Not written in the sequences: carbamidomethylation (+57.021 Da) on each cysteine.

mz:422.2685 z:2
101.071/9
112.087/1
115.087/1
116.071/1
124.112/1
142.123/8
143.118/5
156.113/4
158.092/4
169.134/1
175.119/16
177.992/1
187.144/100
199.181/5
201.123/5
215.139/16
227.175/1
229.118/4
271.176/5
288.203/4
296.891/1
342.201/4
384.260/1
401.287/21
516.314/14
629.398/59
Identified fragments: 187.144 = a2, 629.398 = y5, 401.287 = y3, 215.139 = b2, 175.119 = y1, 516.314 = y4, 271.176 = y2-NH3, 199.181 = int. IL-CO, 201.123 = int. LD-CO, 229.118 = int. LD, 158.092 = y1-NH3, 288.203 = y2, 342.201 = int. ILD, 112.087 = imm(R-NH3), 227.175 = int. IL, 384.260 = y3-NH3
Interpretation: TILDILR - very strong, 98%
Modifications: none
Molecular formula: C38H70N10O11
Calculated monoisotopic mass: 842.5226 Da
Error: -0.1 ppm
Intensity explained: 89%
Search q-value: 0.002
Precursor neutral mass: 842.522 Da
Order not fixed by the main ion series: T1-I2

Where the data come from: The sample comes from Brugia malayi. Proteolysis: trypsin. Recorded with HCD fragmentation (instrument: Q Exactive).